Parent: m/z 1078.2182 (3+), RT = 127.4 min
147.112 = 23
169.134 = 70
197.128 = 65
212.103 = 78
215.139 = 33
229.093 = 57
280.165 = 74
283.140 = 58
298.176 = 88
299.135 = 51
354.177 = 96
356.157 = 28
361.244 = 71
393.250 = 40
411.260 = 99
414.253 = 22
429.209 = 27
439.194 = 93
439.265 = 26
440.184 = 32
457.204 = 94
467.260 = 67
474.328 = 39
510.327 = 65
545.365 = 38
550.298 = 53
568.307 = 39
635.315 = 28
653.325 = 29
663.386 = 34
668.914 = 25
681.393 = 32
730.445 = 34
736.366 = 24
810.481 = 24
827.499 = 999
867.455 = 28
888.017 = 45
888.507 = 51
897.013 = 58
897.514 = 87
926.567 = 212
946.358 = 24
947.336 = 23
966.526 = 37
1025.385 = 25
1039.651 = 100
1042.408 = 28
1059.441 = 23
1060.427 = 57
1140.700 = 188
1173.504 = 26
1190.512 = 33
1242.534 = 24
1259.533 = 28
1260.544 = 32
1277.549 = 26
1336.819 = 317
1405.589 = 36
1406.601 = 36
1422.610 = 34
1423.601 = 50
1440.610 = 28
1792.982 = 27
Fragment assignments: 147.112 = y1; 361.244 = y3; 474.328 = y4; 545.365 = y5; 730.445 = y7; 827.499 = y8; 414.253 = y8++; 926.567 = y9; 1039.651 = y10; 1140.700 = y11; 1336.819 = y13; 668.914 = y13++; 897.013 = y18++; 229.093 = b2; 1277.549 = b13; 1440.610 = b14; 947.336 = b10-NH3; 1059.441 = b11-H2O; 1060.427 = b11-NH3; 1173.504 = b12-NH3; 1260.544 = b13-NH3; 1422.610 = b14-H2O; 1423.601 = b14-NH3; 169.134 = internal PV-CO; 197.128 = internal PV; 212.103 = internal PN; 215.139 = internal TL; 280.165 = internal TPV-H2O; 283.140 = internal PGQ; 298.176 = internal TPV; 299.135 = internal PNS; 354.177 = internal PGQA; 356.157 = internal PNSG; 411.260 = internal PVTL; 457.204 = internal PNSGT; 467.260 = internal PGQAI; 510.327 = internal PVTLV; 568.307 = internal PGQAIT; 897.514 = y18++ isotope
Best hit: NNSNSTDSSGILSYPNSGTPVTLVPGQAITLK
Reliability: probable, 90%
Other possibilities: nothing close
PTMs: none
Elemental formula: C138H226N38O51
Bonds covered: 13 of 31
Species: Bdellovibrio bacteriovorus
Residues the ladder does not order: S3-S13, P15-T19, P20-V21, G26-Q27, T30-L31

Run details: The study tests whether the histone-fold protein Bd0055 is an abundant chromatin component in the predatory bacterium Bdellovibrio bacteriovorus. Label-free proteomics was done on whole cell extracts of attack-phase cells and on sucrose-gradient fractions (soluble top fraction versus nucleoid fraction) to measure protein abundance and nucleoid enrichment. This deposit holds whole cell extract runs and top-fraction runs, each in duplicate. Recorded for this sample: organism: Bdellovibrio bacteriovorus; material: cells; extract: whole cell extract; method: Q Exactive, HCD, 120 min gradient. Protease used: trypsin. Fragment ions were generated by HCD.